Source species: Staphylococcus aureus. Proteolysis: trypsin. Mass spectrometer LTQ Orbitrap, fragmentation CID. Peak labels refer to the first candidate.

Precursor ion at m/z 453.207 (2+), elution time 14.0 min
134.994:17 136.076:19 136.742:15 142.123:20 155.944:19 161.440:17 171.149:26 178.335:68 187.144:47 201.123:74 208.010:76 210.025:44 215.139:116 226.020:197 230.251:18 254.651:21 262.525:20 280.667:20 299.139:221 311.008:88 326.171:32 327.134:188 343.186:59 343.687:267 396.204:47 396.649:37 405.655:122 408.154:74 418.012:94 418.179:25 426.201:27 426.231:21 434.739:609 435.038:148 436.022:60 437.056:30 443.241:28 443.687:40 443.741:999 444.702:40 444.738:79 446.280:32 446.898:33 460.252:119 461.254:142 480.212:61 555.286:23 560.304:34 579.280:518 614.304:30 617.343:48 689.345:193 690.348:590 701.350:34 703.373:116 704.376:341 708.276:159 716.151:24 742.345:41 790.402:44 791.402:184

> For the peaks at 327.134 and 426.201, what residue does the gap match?
It works out to 99.067, which fits valine (V) (residue mass 99.068).

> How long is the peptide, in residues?
Length: 7 residues.

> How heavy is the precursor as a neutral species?
904.399 Da, from (m/z − 1.00728) × 2.

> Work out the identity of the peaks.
{"136.076": "Y immonium", "201.123": "y2-NH3+", "299.139": "a2+", "327.134": "b2+", "426.201": "b3+", "480.212": "y4+", "579.280": "y5+", "742.345": "y6+"}

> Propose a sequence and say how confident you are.
YYVDM[+15.9949]AK, probability 90%

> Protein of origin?
Hydroxymethylglutaryl-CoA synthase (mvaS, A0A380DX60), residues 15 to 21 (not unique: other genes encoding it, 1).

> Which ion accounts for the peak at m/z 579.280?
Ion: y5+. m/z: 579.280. Corresponds to the last 5 residues (VDMAK), charge 1+.